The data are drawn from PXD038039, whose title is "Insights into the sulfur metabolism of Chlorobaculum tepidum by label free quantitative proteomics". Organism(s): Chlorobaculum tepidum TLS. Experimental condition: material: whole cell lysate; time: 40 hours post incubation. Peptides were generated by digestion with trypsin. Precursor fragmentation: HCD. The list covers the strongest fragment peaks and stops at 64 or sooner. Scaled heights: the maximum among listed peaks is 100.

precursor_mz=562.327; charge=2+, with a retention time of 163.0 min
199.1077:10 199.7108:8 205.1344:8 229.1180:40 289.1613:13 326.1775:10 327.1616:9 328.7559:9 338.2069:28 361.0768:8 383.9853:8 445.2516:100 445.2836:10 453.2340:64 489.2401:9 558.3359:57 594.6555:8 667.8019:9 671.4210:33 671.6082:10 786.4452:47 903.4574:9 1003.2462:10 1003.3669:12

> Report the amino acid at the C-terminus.
Arginine (R).

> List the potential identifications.
(pyro)-QIIDLIGVNR
Conf.: firm, 99%

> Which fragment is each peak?
internal-ID 229.1180; y2 289.1613; b3 338.2069; y4 445.2516; b4 453.2340; y5 558.3359; y6 671.4210; y7 786.4452

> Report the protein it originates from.
Elongation factor 4 (lepA, Q8KCH0), residues 154 to 163.